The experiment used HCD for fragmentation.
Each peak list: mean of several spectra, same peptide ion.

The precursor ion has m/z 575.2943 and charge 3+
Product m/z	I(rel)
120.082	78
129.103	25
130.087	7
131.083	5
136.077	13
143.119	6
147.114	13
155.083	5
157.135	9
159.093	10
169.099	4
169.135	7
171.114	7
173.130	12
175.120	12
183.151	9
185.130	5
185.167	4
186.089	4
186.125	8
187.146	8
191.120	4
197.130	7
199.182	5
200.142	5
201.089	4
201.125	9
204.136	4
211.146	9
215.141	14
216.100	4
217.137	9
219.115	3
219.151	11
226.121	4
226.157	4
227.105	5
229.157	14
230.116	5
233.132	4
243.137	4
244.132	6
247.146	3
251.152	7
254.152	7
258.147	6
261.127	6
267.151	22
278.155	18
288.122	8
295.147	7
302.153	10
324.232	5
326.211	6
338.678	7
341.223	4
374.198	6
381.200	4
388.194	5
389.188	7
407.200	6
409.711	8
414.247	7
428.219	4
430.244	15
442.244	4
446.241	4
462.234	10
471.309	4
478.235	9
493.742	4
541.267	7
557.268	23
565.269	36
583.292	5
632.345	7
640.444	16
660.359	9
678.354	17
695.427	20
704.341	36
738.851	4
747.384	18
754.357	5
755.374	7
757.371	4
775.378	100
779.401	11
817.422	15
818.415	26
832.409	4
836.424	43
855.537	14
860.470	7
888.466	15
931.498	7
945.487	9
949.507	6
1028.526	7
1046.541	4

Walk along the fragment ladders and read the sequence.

Charge 3+ and m/z 575.2943 put the neutral mass of the precursor at 1722.861 Da.

Here is the y series, read from the C-terminus and starting from water plus a proton (19.018):
y1 147.114: +128.096 = K
y2 278.155: +131.041 = M
y3 407.200: +129.045 = E
y4 478.235: +71.035 = A
y5 565.269: +87.034 = S
y6 678.354: +113.085 = L/I
y7 779.401: +101.047 = T
y8 836.424: +57.023 = G
y9 949.507: +113.083 = L/I
Difference between MH+ and the last y ion: 774.36 = an unresolved gap

For the b series, read from the N-terminus and start from a proton (1.007):
b(n) 442.244: +441.237 = an unresolved gap
b(n) 557.268: +115.024 = D
b(n) 704.341: +147.073 = F
b(n) 775.378: +71.037 = A
b(n) 888.466: +113.088 = L/I
b(n) 945.487: +57.021 = G
b(n) 1046.541: +101.054 = T

Reading, N- to C-terminus: <441.237>DFALGTLSAEMK (unresolved stretches are given as masses). Each L may be isoleucine.

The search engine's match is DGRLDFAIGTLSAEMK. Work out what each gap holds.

Gap 441.237 -> DGRL (441.234)
Total: 1722.861 Da calculated, 1722.861 Da from the precursor.

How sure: 0.99
Ion assignments:
- 775.378: b(7)
- 120.082: F immonium
- 836.424: y(8)
- 565.269: y(5)
- 704.341: b(6)
- 818.415: y(8)-H2O
- 129.103: y(1)-H2O
- 557.268: b(5)
- 747.384: a(7)
- 278.155: y(2)
- 678.354: y(6)
- 888.466: b(8)
- 215.141: internal-TL
- 147.114: y(1)
- 173.130: internal-LS-CO
- 779.401: y(7)
- 478.235: y(4)
- 201.125: internal-LS
- 945.487: b(9)
- 157.135: internal-AI-CO
- 409.711: y(8)-H2O^2
- 288.122: internal-SAE
- 187.146: internal-TL-CO
- 389.188: y(3)-H2O
- 414.247: a(4)
- 860.470: a(8)
- 130.087: y(1)-NH3
- 931.498: y(9)-H2O
- 171.114: internal-IG
- 197.130: internal-TL-H2O
- 1028.526: b(10)-H2O
- 143.119: internal-IG-CO
- 949.507: y(9)
- 261.127: y(2)-NH3
- 407.200: y(3)
- 185.130: internal-AI
- 388.194: b(7)^2
- 442.244: b(4)
- 757.371: b(7)-H2O
- 1046.541: b(10)
- 381.200: y(7)-H2O^2
- 191.120: internal-FA-CO
- 201.089: internal-AE
- 219.115: internal-FA